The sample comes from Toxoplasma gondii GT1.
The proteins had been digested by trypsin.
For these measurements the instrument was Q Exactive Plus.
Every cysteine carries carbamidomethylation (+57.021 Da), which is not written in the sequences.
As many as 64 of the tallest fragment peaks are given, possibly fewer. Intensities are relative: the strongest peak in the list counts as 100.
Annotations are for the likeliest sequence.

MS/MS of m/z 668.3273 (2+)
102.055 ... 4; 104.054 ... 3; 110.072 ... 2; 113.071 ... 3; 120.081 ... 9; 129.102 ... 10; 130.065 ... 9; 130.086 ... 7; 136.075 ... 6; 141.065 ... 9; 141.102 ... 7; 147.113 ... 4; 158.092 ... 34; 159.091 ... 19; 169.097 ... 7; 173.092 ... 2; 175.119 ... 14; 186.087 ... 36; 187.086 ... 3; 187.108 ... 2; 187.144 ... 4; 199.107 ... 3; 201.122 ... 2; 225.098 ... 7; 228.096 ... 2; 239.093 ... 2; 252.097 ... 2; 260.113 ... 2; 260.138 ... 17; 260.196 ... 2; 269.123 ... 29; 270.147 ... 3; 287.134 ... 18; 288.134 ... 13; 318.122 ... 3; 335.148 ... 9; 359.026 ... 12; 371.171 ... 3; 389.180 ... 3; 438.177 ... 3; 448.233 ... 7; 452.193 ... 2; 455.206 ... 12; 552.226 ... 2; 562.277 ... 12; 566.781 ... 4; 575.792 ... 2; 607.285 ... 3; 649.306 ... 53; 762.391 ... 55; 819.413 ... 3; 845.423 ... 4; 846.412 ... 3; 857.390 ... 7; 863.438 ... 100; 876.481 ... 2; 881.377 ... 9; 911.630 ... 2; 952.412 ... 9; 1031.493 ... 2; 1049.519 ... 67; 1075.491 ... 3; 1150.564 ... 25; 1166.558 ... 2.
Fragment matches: 158.09 a2, 159.09 immonium W, 173.09 int AT, 175.12 y1, 186.09 b2, 201.12 int LS, 260.14 int TW-CO, 269.12 b3-H2O, 287.13 b3, 288.13 int TW, 318.12 y2-NH3, 335.15 y2, 371.17 int TWT-H2O, 389.18 int TWT, 448.23 y3, 455.21 b4-H2O, 562.28 y4, 566.78 y9-H2O^2, 575.79 y9^2, 649.31 y5, 762.39 y6, 845.42 y7-H2O, 846.41 y7-NH3, 863.44 y7, 1049.52 y8, 1150.56 y9
Likeliest peptide: NATWTLSNLCR
Probability correct: 99%
Also possible: none close
Molecular formula: C56H90N18O18S
Precursor error: -0.1 ppm
Share of listed intensity explained: 76%
Backbone bonds with an ion: 9 of 10
Source protein: Importin subunit alpha (TGGT1_252290, A0A125YIC7)
Location: 233-243
Taxon: Toxoplasma gondii
Order not shown by the fragments: N1-A2